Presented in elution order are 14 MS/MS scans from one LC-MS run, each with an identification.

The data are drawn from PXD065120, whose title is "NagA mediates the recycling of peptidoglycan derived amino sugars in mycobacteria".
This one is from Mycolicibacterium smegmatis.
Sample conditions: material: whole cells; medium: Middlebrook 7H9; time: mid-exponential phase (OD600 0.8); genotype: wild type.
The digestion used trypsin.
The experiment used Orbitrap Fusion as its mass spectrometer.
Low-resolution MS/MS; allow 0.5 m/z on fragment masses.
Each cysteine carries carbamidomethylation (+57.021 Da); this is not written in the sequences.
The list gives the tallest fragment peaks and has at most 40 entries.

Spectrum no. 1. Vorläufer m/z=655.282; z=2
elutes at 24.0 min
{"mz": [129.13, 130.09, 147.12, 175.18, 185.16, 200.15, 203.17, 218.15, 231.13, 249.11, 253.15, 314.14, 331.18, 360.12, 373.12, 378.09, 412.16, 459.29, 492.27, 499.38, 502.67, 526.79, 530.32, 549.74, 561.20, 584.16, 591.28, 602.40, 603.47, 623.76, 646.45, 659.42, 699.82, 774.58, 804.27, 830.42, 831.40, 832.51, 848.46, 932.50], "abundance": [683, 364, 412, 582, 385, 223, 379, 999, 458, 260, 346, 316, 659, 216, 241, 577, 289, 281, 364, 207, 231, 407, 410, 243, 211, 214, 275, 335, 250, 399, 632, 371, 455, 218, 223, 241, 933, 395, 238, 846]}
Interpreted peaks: 147.12 = y1 +K; 218.15 = y2 +A; 331.18 = y3 +I; 459.29 = y4 +Q; 530.32 = y5 +A; 659.42 = y6 +E; 774.58 = y7 +D; 831.40 = y8 +G; 932.50 = y9 +T; 231.13 = b2 +DD; 378.09 = b3 +M(+15.99); 129.13 = y1-H2O; 200.15 = y2-H2O; 360.12 = b3-H2O; 203.17 = a2; 646.45 = p-H2O++; 832.51 = y8 13C
Peptide call: DDM(+15.99)TGDEAQIAK [99%]
PTMs: oxidation on M3
Elemental formula: C51H84N14O24S
Source protein: Cyclopropane-fatty-acyl-phospholipid synthase 1 (MSMEG_1350, A0QS49)
Protein positions: 40-51

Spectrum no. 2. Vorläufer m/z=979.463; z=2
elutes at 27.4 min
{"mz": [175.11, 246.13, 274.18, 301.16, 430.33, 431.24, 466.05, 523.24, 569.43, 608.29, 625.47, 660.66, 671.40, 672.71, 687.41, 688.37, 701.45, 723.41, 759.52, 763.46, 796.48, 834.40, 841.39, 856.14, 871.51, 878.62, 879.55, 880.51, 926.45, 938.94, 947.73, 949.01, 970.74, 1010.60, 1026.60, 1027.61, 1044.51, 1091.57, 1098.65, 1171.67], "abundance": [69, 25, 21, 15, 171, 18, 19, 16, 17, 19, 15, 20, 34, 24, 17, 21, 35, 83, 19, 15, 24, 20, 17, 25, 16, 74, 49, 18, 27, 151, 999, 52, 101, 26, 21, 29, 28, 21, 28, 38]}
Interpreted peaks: 175.11 = y1 +R; 274.18 = y2 +V; 430.33 = y4 +GV; 796.48 = y8; 301.16 = b3 +RGS; 723.41 = b7; 834.40 = b8-H2O; 970.74 = p-H2O++; 431.24 = y4 13C
Peptide call: RGSVAHDEM(+15.99)YPGPDGVVR [90%]
PTMs: oxidation on M9
Elemental formula: C82H128N26O28S
Source protein: Chorismate synthase (aroC, A0QWQ9)
Protein positions: 272-289

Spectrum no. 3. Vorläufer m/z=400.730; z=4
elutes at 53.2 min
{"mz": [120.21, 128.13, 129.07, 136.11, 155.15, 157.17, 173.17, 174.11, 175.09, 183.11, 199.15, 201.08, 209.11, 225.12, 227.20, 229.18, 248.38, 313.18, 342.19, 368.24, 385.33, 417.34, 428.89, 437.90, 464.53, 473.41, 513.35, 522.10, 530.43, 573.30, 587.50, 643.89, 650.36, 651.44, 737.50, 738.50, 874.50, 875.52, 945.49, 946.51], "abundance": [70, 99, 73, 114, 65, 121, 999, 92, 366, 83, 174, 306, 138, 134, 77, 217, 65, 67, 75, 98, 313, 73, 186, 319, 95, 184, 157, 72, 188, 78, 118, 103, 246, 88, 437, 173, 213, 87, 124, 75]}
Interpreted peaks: 175.09 = y1 +R; 385.33 = y3 +PL; 513.35 = y4 +Q; 650.36 = y5 +H; 737.50 = y6 +S; 874.50 = y7 +H; 437.90 = y7++; 945.49 = y8 +A; 473.41 = y8++; 587.50 = y10++ +DI; 643.89 = y11++ +I; 201.08 = b2 +LS; 157.17 = y1-H2O; 368.24 = y3-NH3; 183.11 = b2-H2O; 173.17 = a2; 651.44 = y5 13C; 738.50 = y6 13C; 875.52 = y7 13C; 946.51 = y8 13C
Peptide call: LSIIDIAHSHQPLR [99%]
PTMs: none
Elemental formula: C71H118N22O20
Source protein: asparagine synthase (glutamine-hydrolyzing) (asnB, A0R058)
Protein positions: 68-81

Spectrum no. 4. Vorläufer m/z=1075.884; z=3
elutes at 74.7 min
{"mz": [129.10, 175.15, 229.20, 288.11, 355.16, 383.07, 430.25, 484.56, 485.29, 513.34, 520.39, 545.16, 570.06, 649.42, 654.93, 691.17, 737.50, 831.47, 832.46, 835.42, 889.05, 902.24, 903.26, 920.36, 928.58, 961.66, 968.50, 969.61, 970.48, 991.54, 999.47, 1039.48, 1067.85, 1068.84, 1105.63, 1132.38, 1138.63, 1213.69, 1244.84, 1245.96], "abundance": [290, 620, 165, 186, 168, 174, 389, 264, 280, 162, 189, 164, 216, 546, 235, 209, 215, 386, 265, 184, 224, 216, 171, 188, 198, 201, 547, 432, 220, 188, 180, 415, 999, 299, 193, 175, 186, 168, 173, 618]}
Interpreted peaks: 175.15 = y1 +R; 430.25 = y4 +IAA; 831.47 = y9; 968.50 = y10 +H; 1039.48 = y11 +A; 520.39 = y11++; 1138.63 = y12 +V; 570.06 = y12++; 513.34 = y16+++; 1067.85 = y22++; 1245.96 = y25++ +VEK; 835.42 = b8; 902.24 = b17++; 229.20 = y2-NH3; 654.93 = y14++ or y20-H2O+++; 832.46 = y9 13C; 969.61 = y10 13C
Peptide call: LGFTDSDVEKPGSDKLIDAVVAHGTAGDIAAR [90%]
PTMs: none
Elemental formula: C139H225N39O49
Source protein: Luciferase-like domain-containing protein (MSMEG_1513, A0QSK7)
Protein positions: 214-245

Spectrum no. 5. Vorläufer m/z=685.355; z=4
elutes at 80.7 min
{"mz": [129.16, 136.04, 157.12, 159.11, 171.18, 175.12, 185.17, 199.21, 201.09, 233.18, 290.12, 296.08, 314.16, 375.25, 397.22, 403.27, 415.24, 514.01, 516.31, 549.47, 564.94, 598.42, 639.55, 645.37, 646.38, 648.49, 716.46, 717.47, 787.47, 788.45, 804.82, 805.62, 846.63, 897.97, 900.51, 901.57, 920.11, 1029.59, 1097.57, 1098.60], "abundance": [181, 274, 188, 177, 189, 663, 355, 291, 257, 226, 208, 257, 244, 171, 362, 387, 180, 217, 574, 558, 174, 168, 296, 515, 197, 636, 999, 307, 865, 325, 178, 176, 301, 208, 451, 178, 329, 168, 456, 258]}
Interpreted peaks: 175.12 = y1 +R; 290.12 = y2 +D; 403.27 = y3 +I; 516.31 = y4 +I; 645.37 = y5 +E; 716.46 = y6 +A; 787.47 = y7 +A; 900.51 = y8 +L; 1029.59 = y9 +E; 514.01 = b10++; 1097.57 = b11 +A; 549.47 = b11++; 648.49 = b13++ +PT; 804.82 = b16++ +PSE; 920.11 = b18++ +TE; 157.12 = y1-H2O; 639.55 = b13-H2O++; 846.63 = b17-H2O++; 646.38 = y5 13C; 717.47 = y6 13C; 788.45 = y7 13C; 901.57 = y8 13C; 1098.60 = b11 13C
Peptide call: KVAEHGLSFGAPTPSETELAAEIIDR [99%]
PTMs: none
Elemental formula: C120H192N32O41
Source protein: Glutamate-1-semialdehyde 2,1-aminomutase (hemL, A0QR33)
Protein positions: 95-120

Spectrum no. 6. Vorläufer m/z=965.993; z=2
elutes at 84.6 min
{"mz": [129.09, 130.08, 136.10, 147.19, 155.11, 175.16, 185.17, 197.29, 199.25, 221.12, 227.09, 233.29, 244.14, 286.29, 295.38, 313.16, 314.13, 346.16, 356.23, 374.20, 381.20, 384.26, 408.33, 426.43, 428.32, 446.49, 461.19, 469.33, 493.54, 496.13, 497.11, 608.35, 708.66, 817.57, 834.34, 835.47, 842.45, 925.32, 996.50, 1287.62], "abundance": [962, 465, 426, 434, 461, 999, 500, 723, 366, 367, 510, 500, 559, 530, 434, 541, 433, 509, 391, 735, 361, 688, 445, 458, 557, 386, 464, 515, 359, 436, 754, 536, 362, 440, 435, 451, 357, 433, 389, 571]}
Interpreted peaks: 147.19 = y1 +K; 381.20 = y3 +AY; 496.13 = y4 +D; 1287.62 = y10; 313.16 = b3 +KAL; 426.43 = b4 +I; 497.11 = b5 +A; 129.09 = y1-H2O; 408.33 = b4-H2O; 136.10 = imm Y
Peptide call: KALIAFYEEQIEDAYK [90%]
PTMs: none
Elemental formula: C90H135N19O28
Source protein: Isocitrate dehydrogenase [NADP] (MSMEG_1654, A0QSZ3)
Protein positions: 232-247

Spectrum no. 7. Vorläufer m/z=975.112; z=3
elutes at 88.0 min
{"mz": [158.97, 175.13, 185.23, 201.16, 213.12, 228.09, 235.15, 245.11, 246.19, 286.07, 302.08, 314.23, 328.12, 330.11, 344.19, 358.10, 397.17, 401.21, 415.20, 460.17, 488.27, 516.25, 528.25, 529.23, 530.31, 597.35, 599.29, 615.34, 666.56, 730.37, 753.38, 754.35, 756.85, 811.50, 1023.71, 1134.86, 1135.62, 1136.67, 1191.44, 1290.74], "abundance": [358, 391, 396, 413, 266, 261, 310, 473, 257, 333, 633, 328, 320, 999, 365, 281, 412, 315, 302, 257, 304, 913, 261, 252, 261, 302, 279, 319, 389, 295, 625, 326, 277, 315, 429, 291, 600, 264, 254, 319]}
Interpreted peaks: 175.13 = y1 +R; 235.15 = y3++ +FF; 1191.44 = y9; 1134.86 = y18++; 756.85 = y18+++; 1290.74 = y21++ +ALQ; 245.11 = b2 +ED; 344.19 = b3 +V; 415.20 = b4 +A; 528.25 = b5 +L; 753.38 = b7 +QP; 228.09 = b2-NH3; 397.17 = b4-H2O; 754.35 = b7 13C
Peptide call: EDVALQPHFEDVQSHYDLSDEFFR [90%]
PTMs: none
Elemental formula: C131H183N33O44
Source protein: Mycolic acid synthase (mmaA2, I7G9W3)
Protein positions: 7-30

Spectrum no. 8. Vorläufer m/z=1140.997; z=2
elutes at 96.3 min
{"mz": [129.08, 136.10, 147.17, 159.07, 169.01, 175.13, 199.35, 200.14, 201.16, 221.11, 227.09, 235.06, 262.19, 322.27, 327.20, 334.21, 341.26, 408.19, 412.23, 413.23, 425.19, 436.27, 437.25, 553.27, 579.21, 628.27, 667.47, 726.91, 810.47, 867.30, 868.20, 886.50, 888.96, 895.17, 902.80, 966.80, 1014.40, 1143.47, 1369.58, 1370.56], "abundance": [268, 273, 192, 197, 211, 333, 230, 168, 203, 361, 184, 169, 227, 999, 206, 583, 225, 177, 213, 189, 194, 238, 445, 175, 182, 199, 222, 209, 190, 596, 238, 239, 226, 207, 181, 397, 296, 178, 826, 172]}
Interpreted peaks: 175.13 = y1 +R; 322.27 = y2 +F; 437.25 = y3 +D; 810.47 = y8; 867.30 = y9 +G; 1014.40 = y10 +F; 1143.47 = y11 +E; 1369.58 = y13 +PE; 221.11 = b2 +YG; 334.21 = b3 +L; 868.20 = y9 13C; 1370.56 = y13 13C
Peptide call: YGLIGFNM(+15.99)PEEFGGGGSDDFR [99%]
PTMs: oxidation on M8
Elemental formula: C101H141N25O34S
Source protein: Acyl-[acyl-carrier-protein] dehydrogenase MbtN (MSMEI_5062, I7GDP0)
Protein positions: 49-69

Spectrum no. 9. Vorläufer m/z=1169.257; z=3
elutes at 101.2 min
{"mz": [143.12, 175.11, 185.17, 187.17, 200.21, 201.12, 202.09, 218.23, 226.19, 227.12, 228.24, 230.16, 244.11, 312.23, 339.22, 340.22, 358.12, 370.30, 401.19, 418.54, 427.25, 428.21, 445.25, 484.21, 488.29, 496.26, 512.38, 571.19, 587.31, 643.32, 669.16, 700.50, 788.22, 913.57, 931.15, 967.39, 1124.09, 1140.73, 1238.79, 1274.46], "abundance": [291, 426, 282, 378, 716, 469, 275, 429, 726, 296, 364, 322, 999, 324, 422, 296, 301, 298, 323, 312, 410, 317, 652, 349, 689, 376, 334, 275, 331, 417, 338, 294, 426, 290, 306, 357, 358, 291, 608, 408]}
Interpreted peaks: 175.11 = y1 +R; 401.19 = y3 +PE; 488.29 = y4 +S; 587.31 = y5 +V; 700.50 = y6 +L; 1140.73 = y10; 967.39 = y18++; 143.12 = b2 +AA; 244.11 = b3 +T; 339.22 = b4-H2O
Peptide call: AATINSGNVTEWDTIHQQVGAGDLDVLLVSPER [90%]
PTMs: none
Elemental formula: C151H241N43O53
Source protein: DNA 3'-5' helicase (MSMEI_5776, I7GFW3)
Protein positions: 92-124

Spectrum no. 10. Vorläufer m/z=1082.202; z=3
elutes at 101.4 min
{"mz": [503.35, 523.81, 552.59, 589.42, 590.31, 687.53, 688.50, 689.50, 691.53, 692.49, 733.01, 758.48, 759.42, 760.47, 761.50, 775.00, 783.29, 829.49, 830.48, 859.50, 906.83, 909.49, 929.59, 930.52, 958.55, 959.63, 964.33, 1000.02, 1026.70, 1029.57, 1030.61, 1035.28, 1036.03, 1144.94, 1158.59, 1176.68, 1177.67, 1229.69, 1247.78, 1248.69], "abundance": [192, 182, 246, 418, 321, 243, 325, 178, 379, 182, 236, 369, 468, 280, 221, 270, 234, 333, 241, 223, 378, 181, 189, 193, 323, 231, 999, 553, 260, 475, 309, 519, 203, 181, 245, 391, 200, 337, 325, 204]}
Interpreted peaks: 503.35 = y4; 687.53 = y6 +AL; 758.48 = y7 +A; 829.49 = y8 +A; 958.55 = y9 +E; 1029.57 = y10 +A; 1176.68 = y11 +F; 1247.78 = y12 +A; 775.00 = y15++ +DDA; 909.49 = b7; 523.81 = b8++ +H; 552.59 = b9++ +G; 691.53 = b11++ +YD; 906.83 = b15++; 964.33 = b16++ +D; 1035.28 = b18++ +AA; 1158.59 = y11-H2O; 959.63 = y9 13C; 1030.61 = y10 13C; 1177.67 = y11 13C; 1248.69 = y12 13C
Peptide call: LREYFVTHGYDTTLDDAAFAEAAALVQTR [99%]
PTMs: none
Elemental formula: C145H218N38O47
Source protein: Glutamate--tRNA ligase (gltX, A0QUY7)
Protein positions: 343-371

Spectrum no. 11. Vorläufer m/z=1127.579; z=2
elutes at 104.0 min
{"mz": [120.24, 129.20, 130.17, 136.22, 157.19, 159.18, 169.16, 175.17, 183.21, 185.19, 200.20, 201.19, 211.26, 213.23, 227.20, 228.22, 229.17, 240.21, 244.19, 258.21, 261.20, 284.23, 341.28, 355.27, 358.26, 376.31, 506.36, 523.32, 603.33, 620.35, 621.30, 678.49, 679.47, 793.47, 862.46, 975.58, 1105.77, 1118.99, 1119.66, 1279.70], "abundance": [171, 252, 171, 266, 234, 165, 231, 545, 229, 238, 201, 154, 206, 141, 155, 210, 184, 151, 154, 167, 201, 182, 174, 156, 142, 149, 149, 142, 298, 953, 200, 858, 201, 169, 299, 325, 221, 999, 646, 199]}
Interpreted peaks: 175.17 = y1 +R; 506.36 = y4 +LFA; 678.49 = y6 +TA; 793.47 = y7 +D; 1279.70 = y11; 228.22 = b2 +RA; 620.35 = b6; 862.46 = b8 +IE; 975.58 = b9 +L; 157.19 = y1-H2O; 376.31 = y3-NH3; 211.26 = b2-NH3; 603.33 = b6-NH3; 129.20 = a1; 200.20 = a2; 1118.99 = p-H2O++; 120.24 = imm F; 136.22 = imm Y; 621.30 = b6 13C; 679.47 = y6 13C
Peptide call: RAGYGDIELPIFEDTALFAR [90%]
PTMs: none
Elemental formula: C103H156N26O31
Source protein: Histidine--tRNA ligase (hisS, A0QWK7)
Protein positions: 40-59

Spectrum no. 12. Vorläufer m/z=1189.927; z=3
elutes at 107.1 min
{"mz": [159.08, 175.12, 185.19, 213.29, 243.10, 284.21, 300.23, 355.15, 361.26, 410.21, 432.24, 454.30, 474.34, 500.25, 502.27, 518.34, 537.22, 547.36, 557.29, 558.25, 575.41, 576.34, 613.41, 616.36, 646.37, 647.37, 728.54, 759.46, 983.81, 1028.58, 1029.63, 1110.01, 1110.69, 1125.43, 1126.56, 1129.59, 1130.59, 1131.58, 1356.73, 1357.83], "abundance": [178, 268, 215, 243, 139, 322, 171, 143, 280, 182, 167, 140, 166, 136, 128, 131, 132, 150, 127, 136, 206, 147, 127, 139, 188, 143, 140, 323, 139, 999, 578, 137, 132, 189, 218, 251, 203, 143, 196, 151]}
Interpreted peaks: 175.12 = y1 +R; 361.26 = y2 +W; 474.34 = y3 +I; 575.41 = y4 +T; 759.46 = y6 +LA; 1028.58 = y9 +PGD; 1129.59 = y10 +T; 1356.73 = y12 +NL; 213.29 = b2 +IV; 284.21 = b3 +A; 518.34 = b5 +YA; 557.29 = y4-H2O; 558.25 = y4-NH3; 500.25 = b5-H2O; 185.19 = a2; 646.37 = y5 or b6; 159.08 = imm W; 1029.63 = y9 13C; 1130.59 = y10 13C; 1357.83 = y12 13C
Peptide call: IVAYAQGFNQIQAGSAEYNWNLTPGDLATIWR [90%]
PTMs: none
Elemental formula: C163H239N43O48
Source protein: 6-phosphogluconate dehydrogenase, decarboxylating (gnd, A0QYE7)
Protein positions: 341-372

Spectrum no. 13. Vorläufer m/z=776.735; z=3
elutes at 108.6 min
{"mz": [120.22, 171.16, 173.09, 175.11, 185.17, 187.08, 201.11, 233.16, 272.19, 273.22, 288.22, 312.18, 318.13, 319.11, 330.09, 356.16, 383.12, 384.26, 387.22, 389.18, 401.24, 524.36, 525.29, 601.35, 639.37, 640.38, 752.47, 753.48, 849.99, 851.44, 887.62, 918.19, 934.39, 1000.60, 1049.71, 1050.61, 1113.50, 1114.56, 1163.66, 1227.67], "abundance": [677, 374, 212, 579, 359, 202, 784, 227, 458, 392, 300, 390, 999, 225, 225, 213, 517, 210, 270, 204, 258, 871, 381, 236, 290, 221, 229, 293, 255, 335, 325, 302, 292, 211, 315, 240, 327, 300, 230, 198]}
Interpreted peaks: 175.11 = y1 +R; 288.22 = y2 +I; 387.22 = y3 +V; 524.36 = y4 +H; 639.37 = y5 +D; 752.47 = y6 +L; 851.44 = y7 +V; 1113.50 = y9 +DM(+15.99); 171.16 = b2 +IG; 318.13 = b3 +F; 120.22 = imm F; 525.29 = y4 13C
Peptide call: IGFLAEAEAEAIDM(+15.99)VLDHVIR [99%]
PTMs: oxidation on M14
Elemental formula: C103H166N26O33S
Source protein: NAD kinase (ppnK, I7FN33)
Protein positions: 110-130

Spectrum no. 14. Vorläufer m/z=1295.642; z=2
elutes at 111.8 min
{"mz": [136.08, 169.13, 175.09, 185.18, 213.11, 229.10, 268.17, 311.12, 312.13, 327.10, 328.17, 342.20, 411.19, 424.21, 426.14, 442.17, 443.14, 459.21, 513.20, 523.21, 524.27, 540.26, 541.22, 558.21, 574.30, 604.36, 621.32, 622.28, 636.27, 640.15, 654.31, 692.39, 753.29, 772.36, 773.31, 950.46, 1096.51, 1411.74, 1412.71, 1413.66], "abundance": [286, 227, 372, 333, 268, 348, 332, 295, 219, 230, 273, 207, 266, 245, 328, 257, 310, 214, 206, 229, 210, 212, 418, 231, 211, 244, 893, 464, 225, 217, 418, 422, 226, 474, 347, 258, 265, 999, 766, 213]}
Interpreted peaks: 175.09 = y1 +R; 524.27 = y3 +YW; 621.32 = y4 +P; 692.39 = y5 +A; 1096.51 = y9; 1411.74 = y12 +PAF; 213.11 = b2 +LV; 328.17 = b3 +D; 443.14 = b4 +D; 604.36 = y4-NH3; 311.12 = b3-NH3; 540.26 = b5-NH3; 654.31 = b7-NH3; 753.29 = b8-NH3; 185.18 = a2; 136.08 = imm Y; 622.28 = y4 13C; 1412.71 = y12 13C
Peptide call: LVDDNGGVYFVPAFSGLFAPYWR [90%]
PTMs: none
Elemental formula: C126H172N28O32
Source protein: Glycerol kinase (glpK, I7FVN6)
Protein positions: 339-361